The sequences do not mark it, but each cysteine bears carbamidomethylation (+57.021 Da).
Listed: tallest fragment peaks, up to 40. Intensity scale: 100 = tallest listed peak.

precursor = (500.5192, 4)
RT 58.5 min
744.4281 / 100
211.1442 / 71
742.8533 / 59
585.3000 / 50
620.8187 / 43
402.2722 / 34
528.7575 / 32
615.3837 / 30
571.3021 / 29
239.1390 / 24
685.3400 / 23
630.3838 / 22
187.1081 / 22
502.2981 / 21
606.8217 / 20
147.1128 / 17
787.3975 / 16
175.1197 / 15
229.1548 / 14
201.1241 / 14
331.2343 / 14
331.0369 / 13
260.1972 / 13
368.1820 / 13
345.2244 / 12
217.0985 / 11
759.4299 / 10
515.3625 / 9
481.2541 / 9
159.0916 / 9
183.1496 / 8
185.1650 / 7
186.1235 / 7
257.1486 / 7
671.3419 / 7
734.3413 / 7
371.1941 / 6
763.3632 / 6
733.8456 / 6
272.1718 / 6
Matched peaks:
y1 +K 147.1128
y2 +L 260.1972
y3 +A 331.2343
y4 +A 402.2722
y6 +DL 630.3838
y7 +E 759.4299
b9++ 528.7575
b10++ +L 585.3000
b11++ +A 620.8187
b12++ +E 685.3400
b13++ +D 742.8533
b13-H2O++ 733.8456
b13-NH3++ 734.3413
GLAE internal 371.1941
Top hit: DRVQ[Deamidated]VERDGLAEDLAALK (very likely)
Elemental formula: C84H143N25O31
Monoisotopic mass: 1998.0382 Da
Mass error: +4.8 ppm
Intensity explained: 40%
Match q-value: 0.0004
Stretches of unproven order: D1-G9

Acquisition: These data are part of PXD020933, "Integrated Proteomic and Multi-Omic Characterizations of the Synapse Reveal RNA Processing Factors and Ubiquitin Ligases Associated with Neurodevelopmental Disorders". Organisms in this study: Homo sapiens and Mus musculus. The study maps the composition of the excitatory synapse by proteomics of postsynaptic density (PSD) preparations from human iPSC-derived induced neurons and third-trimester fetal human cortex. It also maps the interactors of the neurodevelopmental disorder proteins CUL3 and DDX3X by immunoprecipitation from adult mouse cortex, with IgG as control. The sample: strain: hiPSC-derived induced neurons; material: induced neurons; time: 3 weeks; extract: postsynaptic density fraction. The sample was digested using trypsin. For these measurements the instrument was Q Exactive and fragmentation was done by HCD.